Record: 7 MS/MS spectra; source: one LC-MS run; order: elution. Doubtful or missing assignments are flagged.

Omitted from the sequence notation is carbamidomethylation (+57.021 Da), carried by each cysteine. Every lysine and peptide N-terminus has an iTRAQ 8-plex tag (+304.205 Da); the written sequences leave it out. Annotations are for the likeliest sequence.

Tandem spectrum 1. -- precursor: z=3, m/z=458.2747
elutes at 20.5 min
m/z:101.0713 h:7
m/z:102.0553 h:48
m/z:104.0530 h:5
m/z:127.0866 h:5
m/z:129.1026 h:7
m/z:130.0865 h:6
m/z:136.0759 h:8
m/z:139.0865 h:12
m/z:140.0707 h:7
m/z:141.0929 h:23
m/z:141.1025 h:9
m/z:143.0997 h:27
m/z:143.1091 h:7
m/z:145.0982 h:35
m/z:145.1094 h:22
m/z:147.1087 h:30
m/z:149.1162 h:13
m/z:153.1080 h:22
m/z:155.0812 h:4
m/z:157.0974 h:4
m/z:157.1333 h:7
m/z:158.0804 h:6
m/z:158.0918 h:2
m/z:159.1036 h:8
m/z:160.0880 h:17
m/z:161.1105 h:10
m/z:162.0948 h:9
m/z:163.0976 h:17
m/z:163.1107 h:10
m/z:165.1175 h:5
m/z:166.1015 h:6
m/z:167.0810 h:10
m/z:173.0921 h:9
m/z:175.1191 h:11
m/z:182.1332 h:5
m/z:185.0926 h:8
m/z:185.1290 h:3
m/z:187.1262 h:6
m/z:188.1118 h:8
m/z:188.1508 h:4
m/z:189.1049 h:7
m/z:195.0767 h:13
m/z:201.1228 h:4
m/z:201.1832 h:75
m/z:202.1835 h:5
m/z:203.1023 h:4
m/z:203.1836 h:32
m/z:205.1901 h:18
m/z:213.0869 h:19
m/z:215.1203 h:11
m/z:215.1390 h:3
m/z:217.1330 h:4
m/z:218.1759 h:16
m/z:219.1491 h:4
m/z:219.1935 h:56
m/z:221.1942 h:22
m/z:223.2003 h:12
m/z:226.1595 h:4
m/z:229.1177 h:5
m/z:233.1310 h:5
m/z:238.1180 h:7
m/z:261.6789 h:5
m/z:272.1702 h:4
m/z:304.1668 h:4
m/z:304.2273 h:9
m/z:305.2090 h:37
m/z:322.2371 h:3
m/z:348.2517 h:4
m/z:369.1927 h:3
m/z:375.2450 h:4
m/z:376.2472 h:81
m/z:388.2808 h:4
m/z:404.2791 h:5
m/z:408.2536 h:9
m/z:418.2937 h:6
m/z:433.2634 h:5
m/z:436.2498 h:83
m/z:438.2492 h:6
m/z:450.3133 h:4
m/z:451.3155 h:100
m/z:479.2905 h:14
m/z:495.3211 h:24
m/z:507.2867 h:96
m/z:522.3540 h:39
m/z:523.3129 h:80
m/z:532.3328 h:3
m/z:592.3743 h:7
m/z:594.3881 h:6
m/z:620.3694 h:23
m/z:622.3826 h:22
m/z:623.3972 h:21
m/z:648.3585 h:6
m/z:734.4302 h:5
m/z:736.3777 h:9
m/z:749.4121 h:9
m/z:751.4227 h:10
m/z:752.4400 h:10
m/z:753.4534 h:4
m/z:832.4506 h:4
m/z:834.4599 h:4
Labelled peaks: 451.3155 y1 +K, 226.1595 y1++, 522.3540 y2 +A, 261.6789 y2++, 623.3972 y3 +T, 752.4400 y4 +E, 433.2634 y5++ +I, 436.2498 b1 +M, 507.2867 b2 +A, 620.3694 b3 +I, 749.4121 b4 +E, 734.4302 y4-H2O, 832.4506 b5-H2O, 408.2536 a1, 479.2905 a2, 592.3743 a3, 102.0553 immonium E, 104.0530 immonium M, 305.2090 cleaved tag
Sequence: MAIETAK with an M+1 precursor
Probability correct: 99%
Chemical formula: C46[13C]14H106N14[15N]2O17S; Theoretical neutral mass: 1370.8053 Da; Explained intensity: 34%; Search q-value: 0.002; Neutral mass: 1371.802 Da (M+1 peak); Order not fixed by the main ion series: none

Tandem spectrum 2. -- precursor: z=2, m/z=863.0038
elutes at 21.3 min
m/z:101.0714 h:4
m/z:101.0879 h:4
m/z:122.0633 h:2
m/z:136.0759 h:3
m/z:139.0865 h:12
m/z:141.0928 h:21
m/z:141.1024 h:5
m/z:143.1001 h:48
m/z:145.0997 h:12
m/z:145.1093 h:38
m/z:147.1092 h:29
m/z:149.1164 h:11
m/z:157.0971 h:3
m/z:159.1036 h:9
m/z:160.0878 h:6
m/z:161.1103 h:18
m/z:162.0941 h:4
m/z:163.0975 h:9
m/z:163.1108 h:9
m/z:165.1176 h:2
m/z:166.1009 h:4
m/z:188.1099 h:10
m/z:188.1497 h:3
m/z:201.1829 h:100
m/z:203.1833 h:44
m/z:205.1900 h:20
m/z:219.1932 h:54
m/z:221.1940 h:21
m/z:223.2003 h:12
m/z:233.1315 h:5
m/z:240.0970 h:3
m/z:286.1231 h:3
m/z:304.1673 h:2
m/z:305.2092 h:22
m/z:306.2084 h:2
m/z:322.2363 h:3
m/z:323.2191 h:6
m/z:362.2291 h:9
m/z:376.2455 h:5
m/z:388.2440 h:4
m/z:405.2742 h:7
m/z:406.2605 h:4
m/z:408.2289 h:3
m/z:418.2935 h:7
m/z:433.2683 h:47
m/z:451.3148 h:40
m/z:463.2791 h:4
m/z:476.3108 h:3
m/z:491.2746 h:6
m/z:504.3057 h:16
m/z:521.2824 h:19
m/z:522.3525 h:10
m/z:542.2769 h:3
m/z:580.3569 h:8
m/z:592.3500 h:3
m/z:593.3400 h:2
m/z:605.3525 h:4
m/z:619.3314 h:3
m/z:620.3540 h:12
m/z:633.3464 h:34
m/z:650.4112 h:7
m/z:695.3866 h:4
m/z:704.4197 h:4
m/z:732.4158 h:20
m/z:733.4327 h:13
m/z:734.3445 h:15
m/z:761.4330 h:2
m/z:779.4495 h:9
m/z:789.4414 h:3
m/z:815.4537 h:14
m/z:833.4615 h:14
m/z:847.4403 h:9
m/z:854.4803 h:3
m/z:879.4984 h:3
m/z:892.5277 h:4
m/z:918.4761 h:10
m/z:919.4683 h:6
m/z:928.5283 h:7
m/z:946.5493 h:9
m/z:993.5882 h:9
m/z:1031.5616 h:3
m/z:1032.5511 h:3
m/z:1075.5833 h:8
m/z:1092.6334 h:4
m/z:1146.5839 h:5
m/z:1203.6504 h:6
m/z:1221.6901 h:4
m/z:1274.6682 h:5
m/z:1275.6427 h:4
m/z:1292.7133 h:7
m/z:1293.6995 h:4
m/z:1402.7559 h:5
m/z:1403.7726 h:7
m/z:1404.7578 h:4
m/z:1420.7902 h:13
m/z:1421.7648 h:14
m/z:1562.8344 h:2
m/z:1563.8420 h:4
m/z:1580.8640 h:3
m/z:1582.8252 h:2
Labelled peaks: 451.3148 y1 +K, 522.3525 y2 +A, 650.4112 y3 +Q, 779.4495 y4 +E, 892.5277 y5 +I, 1221.6901 y8 +TDI, 1292.7133 y9 +A, 433.2683 b1 +Q, 504.3057 b2 +A, 605.3525 b3 +T, 833.4615 b5 +DI, 946.5493 b6 +I, 1075.5833 b7 +E, 1203.6504 b8 +Q, 1274.6682 b9 +A, 761.4330 y4-H2O, 815.4537 b5-H2O, 928.5283 b6-H2O, 405.2742 a1, 476.3108 a2, 854.4803 precursor-NH3++, 101.0714 immonium Q, 305.2092 cleaved tag
Sequence: QATDIIEQAK
Probability correct: 70%
Neutral mass: 1723.993 Da

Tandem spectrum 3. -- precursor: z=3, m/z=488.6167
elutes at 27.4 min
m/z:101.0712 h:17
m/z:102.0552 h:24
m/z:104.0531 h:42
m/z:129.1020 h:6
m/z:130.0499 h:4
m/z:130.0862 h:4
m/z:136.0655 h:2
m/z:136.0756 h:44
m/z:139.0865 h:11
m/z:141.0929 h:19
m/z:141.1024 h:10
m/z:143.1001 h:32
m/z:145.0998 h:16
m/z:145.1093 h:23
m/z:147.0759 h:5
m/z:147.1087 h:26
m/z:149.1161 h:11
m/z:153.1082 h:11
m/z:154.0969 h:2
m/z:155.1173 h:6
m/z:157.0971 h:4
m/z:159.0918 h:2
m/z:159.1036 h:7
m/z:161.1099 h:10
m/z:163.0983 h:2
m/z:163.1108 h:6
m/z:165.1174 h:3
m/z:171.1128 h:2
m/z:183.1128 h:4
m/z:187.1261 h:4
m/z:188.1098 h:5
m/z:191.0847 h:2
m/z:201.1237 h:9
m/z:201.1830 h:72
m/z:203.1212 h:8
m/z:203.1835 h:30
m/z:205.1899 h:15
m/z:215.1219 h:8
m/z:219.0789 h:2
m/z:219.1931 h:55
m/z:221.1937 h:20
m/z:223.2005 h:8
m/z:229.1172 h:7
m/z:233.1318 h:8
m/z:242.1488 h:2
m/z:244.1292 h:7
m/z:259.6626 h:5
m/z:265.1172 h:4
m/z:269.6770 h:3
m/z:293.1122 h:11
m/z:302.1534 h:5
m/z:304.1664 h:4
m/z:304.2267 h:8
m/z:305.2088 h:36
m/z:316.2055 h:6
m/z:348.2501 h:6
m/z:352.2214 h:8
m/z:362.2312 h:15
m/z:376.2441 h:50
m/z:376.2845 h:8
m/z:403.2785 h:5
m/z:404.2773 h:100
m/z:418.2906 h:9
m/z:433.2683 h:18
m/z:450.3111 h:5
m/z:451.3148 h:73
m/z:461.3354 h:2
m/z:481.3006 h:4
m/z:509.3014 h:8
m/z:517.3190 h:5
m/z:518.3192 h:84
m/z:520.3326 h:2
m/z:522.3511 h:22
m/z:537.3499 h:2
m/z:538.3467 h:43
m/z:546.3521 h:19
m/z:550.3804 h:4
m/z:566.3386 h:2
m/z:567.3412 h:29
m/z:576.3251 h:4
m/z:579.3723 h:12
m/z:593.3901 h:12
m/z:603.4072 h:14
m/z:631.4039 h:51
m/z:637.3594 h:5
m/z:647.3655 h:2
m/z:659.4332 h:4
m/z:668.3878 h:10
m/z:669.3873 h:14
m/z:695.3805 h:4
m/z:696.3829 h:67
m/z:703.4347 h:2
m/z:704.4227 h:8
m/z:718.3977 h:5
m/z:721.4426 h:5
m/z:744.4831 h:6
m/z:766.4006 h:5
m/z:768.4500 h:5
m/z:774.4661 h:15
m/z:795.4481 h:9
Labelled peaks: 451.3148 y1 +K, 538.3467 y2 +S, 269.6770 y2++, 669.3873 y3 +M, 768.4500 y4 +V, 404.2773 b1 +V, 567.3412 b2 +Y, 696.3829 b3 +E, 795.4481 b4 +V, 520.3326 y2-H2O, 376.2845 a1, 668.3878 a3, 102.0552 immonium E, 104.0531 immonium M, 136.0756 immonium Y, 305.2088 cleaved tag
Sequence: VYEVMSK
Probability correct: 99%
Chemical formula: C52[13C]14H110N14[15N]2O18S; Theoretical neutral mass: 1462.8315 Da; Explained intensity: 34%; Neutral mass: 1462.828 Da; Order not fixed by the main ion series: none

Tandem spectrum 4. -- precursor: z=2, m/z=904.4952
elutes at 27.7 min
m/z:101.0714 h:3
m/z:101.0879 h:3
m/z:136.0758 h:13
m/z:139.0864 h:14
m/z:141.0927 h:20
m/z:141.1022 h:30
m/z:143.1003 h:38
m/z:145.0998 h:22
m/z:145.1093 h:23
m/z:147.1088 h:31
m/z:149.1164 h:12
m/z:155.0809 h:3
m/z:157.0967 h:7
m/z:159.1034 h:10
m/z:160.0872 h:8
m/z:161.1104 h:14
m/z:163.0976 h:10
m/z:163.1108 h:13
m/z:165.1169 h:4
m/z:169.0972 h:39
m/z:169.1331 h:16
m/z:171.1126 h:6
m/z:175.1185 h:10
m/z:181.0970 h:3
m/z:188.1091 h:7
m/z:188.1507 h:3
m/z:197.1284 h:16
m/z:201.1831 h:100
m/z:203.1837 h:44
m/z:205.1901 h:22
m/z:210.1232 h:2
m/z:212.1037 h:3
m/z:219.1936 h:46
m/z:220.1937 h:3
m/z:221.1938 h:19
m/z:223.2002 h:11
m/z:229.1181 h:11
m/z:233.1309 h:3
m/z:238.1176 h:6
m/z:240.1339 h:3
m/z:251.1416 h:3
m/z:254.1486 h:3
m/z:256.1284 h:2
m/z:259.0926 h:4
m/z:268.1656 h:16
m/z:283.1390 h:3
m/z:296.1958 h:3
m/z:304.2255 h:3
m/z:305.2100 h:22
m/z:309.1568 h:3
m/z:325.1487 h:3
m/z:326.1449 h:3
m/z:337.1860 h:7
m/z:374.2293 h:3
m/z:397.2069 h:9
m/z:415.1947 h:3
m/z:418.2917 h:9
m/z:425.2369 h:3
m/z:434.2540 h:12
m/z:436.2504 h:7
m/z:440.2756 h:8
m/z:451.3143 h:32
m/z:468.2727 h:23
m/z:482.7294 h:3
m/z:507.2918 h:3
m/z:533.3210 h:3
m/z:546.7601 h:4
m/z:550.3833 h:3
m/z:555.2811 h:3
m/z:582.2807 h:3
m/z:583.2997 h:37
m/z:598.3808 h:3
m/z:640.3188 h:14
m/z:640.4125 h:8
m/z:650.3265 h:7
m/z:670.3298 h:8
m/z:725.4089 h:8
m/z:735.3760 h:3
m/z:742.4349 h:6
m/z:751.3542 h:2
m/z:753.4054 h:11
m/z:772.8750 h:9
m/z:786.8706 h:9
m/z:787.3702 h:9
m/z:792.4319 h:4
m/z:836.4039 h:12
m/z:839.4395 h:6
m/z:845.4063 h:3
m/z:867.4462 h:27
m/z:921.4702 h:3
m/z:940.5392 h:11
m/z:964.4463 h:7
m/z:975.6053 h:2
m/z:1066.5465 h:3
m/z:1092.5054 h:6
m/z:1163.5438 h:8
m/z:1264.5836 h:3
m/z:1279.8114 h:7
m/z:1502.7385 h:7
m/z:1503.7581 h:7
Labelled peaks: 451.3143 y1 +K, 598.3808 y2 +F, 742.4349 y4 +GS, 940.5392 y6 +PT, 468.2727 b1 +Y, 583.2997 b2 +D, 640.3188 b3 +G, 753.4054 b4 +L, 867.4462 b5 +N, 725.4089 y4-NH3, 440.2756 a1, 136.0758 immonium Y, 305.2100 cleaved tag
Sequence: YDGLNPTGSFK with an M+1 precursor
Probability correct: 99%
Chemical formula: C68[13C]14H127N19[15N]2O24; Theoretical neutral mass: 1805.9773 Da; Explained intensity: 19%; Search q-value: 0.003; Neutral mass: 1806.976 Da (M+1 peak); Order not fixed by the main ion series: P6-T7, G8-S9

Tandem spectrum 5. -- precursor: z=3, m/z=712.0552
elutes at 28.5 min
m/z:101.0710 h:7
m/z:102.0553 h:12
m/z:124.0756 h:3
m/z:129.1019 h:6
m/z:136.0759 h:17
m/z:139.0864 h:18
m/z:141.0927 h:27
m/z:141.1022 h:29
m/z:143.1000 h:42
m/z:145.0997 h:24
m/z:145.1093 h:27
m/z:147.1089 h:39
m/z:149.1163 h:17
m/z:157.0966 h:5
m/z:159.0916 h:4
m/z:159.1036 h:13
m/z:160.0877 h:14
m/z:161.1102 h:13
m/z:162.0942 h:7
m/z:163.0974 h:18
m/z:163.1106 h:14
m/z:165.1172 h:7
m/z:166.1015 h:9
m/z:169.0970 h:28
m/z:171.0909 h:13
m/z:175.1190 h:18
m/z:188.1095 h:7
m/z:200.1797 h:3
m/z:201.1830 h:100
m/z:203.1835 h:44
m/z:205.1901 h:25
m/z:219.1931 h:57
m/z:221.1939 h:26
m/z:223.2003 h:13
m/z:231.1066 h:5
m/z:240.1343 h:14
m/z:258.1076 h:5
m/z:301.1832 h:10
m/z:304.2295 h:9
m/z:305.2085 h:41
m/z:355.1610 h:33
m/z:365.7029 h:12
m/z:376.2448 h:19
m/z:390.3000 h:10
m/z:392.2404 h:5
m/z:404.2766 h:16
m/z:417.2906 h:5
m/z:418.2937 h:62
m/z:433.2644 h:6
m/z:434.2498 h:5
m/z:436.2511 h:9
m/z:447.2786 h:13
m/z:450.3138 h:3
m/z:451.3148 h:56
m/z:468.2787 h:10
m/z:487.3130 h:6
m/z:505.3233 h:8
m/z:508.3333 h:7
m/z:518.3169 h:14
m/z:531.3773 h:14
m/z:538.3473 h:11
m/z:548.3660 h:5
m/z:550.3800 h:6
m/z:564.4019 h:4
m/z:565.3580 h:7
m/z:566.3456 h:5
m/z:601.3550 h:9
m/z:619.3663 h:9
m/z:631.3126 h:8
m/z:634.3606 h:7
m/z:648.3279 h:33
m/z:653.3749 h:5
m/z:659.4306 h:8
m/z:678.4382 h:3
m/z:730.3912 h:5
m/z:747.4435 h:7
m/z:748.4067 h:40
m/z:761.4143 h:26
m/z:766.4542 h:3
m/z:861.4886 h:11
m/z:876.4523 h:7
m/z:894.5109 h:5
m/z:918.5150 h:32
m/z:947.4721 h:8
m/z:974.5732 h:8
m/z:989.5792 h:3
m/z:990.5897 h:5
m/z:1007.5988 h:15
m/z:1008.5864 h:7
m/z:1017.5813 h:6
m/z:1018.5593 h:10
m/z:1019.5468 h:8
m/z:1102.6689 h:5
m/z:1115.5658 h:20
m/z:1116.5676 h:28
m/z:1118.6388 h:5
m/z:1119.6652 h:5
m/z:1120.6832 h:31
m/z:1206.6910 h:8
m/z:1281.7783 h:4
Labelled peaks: 175.1190 y1 +R, 648.3279 y6, 761.4143 y7 +I, 876.4523 y8 +D, 947.4721 y9 +A, 1115.5658 y11 +PA, 376.2448 b1 +A, 447.2786 b2 +A, 518.3169 b3 +A, 619.3663 b4 +T, 748.4067 b5 +E, 861.4886 b6 +L, 918.5150 b7 +G, 1017.5813 b8 +V, 631.3126 y6-NH3, 601.3550 b4-H2O, 730.3912 b5-H2O, 102.0553 immonium E, 305.2085 cleaved tag, 1116.5676 y11 13C
Sequence: AAATELGVPAADIPTSTSR with an M+2 precursor
Probability correct: 99%
Chemical formula: C84[13C]7H154N25[15N]O32; Theoretical neutral mass: 2131.1428 Da; Explained intensity: 23%; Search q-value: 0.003; Neutral mass: 2133.144 Da (M+2 peak); Order not fixed by the main ion series: P9-A10, P14-S18

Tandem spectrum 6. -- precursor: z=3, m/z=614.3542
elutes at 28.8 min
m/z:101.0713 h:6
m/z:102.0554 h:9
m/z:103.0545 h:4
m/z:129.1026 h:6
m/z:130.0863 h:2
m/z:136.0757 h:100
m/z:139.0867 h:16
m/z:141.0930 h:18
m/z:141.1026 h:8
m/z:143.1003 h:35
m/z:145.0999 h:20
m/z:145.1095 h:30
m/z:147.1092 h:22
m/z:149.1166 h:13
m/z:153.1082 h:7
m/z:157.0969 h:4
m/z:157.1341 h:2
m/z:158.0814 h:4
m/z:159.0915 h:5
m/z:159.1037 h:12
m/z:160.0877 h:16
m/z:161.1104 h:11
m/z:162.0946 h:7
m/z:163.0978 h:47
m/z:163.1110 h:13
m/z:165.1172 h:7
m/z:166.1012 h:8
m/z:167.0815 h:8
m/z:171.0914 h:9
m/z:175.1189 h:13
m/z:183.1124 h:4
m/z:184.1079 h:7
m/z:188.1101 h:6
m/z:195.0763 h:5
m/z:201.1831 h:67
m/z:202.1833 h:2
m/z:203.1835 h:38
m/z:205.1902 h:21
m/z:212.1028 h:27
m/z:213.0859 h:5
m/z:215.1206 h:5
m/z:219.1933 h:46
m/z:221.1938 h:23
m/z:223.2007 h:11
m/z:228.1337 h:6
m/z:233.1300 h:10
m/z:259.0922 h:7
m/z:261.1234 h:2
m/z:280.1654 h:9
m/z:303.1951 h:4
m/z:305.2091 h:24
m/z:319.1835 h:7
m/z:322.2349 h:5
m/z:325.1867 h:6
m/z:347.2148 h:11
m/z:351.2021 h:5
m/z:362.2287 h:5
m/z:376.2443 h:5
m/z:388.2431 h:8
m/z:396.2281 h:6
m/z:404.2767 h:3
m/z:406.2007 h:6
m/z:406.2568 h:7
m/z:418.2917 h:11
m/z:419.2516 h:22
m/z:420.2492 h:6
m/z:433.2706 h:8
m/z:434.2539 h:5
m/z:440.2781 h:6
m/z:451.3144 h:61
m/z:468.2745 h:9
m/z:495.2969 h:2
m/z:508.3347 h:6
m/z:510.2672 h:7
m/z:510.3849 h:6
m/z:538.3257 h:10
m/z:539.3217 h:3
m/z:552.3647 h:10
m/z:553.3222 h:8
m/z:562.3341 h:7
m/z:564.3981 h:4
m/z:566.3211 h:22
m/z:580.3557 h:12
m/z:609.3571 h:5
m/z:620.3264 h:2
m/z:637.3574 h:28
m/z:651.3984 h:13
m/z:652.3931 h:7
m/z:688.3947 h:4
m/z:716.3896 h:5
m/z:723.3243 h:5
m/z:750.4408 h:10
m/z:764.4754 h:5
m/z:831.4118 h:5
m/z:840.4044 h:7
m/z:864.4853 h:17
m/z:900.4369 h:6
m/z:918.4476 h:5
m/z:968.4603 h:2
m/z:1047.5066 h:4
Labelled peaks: 451.3144 y1 +K, 580.3557 y2 +E, 651.3984 y3 +A, 764.4754 y4 +L, 419.2516 b1 +N, 566.3211 b2 +F, 637.3574 b3 +A, 750.4408 b4 +L, 864.4853 b5 +N, 620.3264 b3-NH3, 538.3257 a2, 609.3571 a3, 102.0554 immonium E, 305.2091 cleaved tag
Sequence: NFALNPNLAEK with an M+2 precursor
Probability correct: 60%
Alternatives: NFALNPN(+0.98)LAEK with an M+1 precursor (prob. 35%)
The extra dalton could be deamidation or an isotope peak.
Neutral mass: 1840.041 Da (M+2 peak)

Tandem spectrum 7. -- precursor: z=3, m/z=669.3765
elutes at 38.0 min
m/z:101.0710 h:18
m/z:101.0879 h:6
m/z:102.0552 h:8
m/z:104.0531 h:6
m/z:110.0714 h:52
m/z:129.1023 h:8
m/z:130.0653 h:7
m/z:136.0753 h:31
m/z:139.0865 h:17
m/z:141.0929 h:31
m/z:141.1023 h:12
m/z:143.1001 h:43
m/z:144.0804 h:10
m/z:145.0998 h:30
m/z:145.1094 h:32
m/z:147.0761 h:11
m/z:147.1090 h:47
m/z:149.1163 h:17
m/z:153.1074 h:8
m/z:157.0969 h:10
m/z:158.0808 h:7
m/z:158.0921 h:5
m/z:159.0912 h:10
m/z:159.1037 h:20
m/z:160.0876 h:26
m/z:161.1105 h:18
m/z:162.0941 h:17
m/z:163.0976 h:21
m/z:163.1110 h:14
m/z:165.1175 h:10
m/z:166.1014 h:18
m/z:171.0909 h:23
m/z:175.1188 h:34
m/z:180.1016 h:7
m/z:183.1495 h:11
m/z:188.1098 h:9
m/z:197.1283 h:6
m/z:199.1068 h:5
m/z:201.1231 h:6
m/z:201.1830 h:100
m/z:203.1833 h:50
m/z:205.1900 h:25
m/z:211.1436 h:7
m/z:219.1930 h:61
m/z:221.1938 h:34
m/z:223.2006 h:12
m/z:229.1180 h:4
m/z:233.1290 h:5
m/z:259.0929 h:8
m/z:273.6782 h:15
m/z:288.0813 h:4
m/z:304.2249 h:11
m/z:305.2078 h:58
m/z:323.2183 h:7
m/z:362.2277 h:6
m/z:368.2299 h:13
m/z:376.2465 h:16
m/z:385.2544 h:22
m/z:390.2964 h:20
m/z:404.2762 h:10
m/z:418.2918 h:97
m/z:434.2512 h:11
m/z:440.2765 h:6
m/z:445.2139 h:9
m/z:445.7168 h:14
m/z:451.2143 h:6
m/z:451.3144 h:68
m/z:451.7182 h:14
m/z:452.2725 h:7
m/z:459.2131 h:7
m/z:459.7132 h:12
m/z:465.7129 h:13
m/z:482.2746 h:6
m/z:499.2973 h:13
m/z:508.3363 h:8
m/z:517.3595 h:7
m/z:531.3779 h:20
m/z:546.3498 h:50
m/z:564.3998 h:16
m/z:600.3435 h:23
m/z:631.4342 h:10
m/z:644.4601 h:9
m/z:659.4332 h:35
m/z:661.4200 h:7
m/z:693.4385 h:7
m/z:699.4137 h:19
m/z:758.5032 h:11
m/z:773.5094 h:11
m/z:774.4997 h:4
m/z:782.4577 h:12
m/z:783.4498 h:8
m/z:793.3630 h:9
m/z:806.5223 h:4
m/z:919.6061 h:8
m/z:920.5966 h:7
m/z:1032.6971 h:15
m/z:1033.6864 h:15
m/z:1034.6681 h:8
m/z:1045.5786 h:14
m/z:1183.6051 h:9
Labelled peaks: 175.1188 y1 +R, 385.2544 y3 +PI, 499.2973 y4 +N, 600.3435 y5 +T, 699.4137 y6 +V, 418.2918 b1 +I, 546.3498 b2 +Q, 659.4332 b3 +L, 758.5032 b4 +V, 1045.5786 b7 +GDD, 158.0921 y1-NH3, 368.2299 y3-NH3, 482.2746 y4-NH3, 390.2964 a1, 631.4342 a3, 288.0813 int(GDD), 101.0710 immonium Q, 104.0531 immonium M
Sequence: IQLVGDDLM(+15.99)VTNPIR with an M+2 precursor
Probability correct: 99%
Chemical formula: C80[13C]7H150N23[15N]O27S; Theoretical neutral mass: 2003.1028 Da; Explained intensity: 22%; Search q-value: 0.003; Neutral mass: 2005.108 Da (M+2 peak); Order not fixed by the main ion series: G5-D7, L8-M9, P13-I14

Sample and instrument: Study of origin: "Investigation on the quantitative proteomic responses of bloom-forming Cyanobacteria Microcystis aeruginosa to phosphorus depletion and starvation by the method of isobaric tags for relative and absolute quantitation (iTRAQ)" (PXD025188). This one is from Microcystis aeruginosa. Enzymatic digestion was performed using trypsin. The spectra come from Q Exactive HF, and fragmentation was by HCD.